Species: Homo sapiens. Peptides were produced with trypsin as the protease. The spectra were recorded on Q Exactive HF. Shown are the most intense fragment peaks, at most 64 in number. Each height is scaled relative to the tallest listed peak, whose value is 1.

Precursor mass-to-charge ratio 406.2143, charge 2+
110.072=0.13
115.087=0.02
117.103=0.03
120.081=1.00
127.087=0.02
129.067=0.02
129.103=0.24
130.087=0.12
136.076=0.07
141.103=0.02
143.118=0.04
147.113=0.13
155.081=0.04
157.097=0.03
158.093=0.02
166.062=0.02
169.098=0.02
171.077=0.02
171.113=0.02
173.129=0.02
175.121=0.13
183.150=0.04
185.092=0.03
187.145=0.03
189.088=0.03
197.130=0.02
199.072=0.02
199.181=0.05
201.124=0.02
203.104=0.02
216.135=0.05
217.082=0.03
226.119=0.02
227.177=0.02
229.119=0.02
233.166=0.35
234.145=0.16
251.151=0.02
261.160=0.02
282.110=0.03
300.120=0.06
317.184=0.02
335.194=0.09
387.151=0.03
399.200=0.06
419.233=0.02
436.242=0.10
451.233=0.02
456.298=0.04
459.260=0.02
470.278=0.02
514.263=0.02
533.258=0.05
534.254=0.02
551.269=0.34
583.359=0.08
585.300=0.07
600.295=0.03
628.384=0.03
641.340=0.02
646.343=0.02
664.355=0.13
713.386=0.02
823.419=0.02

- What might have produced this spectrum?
  FIDTTSK
Assignment confidence: 99%

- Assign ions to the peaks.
  120.08 = imm(F) | 129.10 = y1-H2O | 130.09 = y1-NH3 | 147.11 = y1 | 171.08 = int(TS-H2O) | 185.09 = int(TT-H2O) | 189.09 = int(TS) | 199.07 = int(DT-H2O) | 201.12 = int(ID-CO) | 203.10 = int(TT) | 216.14 = y2-H2O | 217.08 = int(DT) | 229.12 = int(ID) | 233.17 = a2 | 234.15 = y2 | 261.16 = b2 | 317.18 = y3-H2O | 335.19 = y3 | 436.24 = y4 | 533.26 = y5-H2O | 551.27 = y5 | 646.34 = y6-H2O | 664.36 = y6

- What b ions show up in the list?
  b2.

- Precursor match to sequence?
  Error in ppm: +2.1 (calculated m/z 406.2134).

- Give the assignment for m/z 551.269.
  That peak, m/z 551.269, is y5: the last 5 residues (DTTSK), charge 1+.

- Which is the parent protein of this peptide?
  Large ribosomal subunit protein uL3 (RPL3, P39023), residues 367 to 373 (shared; other genes: 1).